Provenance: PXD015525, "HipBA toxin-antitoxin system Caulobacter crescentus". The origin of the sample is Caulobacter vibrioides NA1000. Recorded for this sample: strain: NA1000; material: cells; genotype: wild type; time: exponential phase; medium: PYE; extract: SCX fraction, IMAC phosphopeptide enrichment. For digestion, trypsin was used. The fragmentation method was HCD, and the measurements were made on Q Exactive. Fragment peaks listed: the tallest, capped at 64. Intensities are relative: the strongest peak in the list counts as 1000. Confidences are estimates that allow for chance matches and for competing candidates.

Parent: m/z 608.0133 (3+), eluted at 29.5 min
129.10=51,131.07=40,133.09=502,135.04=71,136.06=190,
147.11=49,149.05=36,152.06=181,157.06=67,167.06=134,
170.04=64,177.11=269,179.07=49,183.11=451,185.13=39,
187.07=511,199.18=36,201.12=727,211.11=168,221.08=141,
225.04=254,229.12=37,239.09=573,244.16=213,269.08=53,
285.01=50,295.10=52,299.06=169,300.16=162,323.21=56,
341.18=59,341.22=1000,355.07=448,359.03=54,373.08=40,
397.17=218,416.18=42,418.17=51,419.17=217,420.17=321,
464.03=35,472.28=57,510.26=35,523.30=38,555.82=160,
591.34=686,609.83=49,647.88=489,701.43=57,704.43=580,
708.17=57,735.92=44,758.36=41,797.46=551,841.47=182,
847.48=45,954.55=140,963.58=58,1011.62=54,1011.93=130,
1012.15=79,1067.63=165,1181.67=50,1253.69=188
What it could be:
1. EVGELLAFLRQPQPPK [0.99]
Elemental formula: C84H136N22O23 | Error: +1.8 ppm | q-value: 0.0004 | Source protein: 3-polyprenyl-4-hydroxybenzoate decarboxylase (CCNA_00315, A0A0H3C3A6) | Position in protein: 94-109 | Protein's organism: Caulobacter vibrioides | Residues whose order the peaks leave open: E1-V2, G3-E4, L9-Q13
Explained peaks:
y1-H2O	129.10
y1	147.11
int LA	185.13
int GE	187.07
a2	201.12
b2-H2O	211.11
b2	229.12
y2	244.16
int GEL	300.16
y3-H2O	323.21
y3	341.22
b4-H2O	397.17
b5-H2O	510.26
y9^2+	555.82
y10^2+	591.34
y11^2+	647.88
y12^2+	704.43
y14^2+	797.46
y8	963.58
y10	1181.67